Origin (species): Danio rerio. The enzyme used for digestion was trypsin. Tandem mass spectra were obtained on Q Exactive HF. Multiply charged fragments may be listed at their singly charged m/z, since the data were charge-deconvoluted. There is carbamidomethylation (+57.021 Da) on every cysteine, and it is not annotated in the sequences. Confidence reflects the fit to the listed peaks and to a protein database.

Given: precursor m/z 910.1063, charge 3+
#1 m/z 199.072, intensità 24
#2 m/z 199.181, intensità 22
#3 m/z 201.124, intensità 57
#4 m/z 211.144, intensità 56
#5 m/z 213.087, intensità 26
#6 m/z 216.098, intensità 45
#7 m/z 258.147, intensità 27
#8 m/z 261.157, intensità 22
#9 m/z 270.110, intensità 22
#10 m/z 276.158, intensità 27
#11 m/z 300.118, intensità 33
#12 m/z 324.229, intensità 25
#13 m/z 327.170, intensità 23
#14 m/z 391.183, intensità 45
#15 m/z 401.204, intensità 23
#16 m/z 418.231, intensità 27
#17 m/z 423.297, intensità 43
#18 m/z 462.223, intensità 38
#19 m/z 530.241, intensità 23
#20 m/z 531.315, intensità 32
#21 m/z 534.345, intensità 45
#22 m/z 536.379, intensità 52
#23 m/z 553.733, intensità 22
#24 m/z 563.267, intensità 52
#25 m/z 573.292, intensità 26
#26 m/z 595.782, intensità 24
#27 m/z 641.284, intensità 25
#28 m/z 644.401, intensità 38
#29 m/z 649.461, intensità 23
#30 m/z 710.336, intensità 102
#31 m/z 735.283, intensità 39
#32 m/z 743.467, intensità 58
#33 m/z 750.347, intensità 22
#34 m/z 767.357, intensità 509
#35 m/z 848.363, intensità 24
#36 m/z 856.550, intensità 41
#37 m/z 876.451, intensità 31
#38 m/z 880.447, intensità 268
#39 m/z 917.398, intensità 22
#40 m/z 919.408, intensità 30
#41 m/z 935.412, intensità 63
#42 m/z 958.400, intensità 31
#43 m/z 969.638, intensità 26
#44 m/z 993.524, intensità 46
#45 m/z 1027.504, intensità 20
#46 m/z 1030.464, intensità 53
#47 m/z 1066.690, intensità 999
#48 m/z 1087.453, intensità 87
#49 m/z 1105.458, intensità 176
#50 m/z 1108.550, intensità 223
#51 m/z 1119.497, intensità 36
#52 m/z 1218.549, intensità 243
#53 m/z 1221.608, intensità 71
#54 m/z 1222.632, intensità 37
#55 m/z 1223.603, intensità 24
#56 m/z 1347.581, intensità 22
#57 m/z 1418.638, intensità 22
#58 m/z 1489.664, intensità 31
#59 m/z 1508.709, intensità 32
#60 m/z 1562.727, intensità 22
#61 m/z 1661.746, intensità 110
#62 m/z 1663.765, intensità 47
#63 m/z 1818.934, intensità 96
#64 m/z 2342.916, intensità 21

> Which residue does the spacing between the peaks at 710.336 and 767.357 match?
The residue mass of glycine (G) is 57.021, which matches the gap of 57.021.

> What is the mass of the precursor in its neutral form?
It is 2727.297 Da, since (m/z − 1.00728) × 3 gives that value.

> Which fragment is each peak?
y2: 276.158
y3: 391.183
y4: 462.223
y5: 563.267
y6: 710.336
y7: 767.357
y8: 880.447
y9: 993.524
y10: 1108.550
b2: 201.124
b5: 530.241
b8: 935.412
y2-H2O: 258.147
b6-H2O: 641.284
b8-H2O: 917.398
b9-H2O: 1030.464
b13-H2O: 1418.638
b14-H2O: 1489.664
int. IATD: 401.204

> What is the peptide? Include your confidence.
SIN[Deamidated]DVEEFIATDTAIDILGFTADEK - fairly confident, 95%

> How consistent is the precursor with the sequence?
We calculate m/z 910.1078, so the error is -1.6 ppm.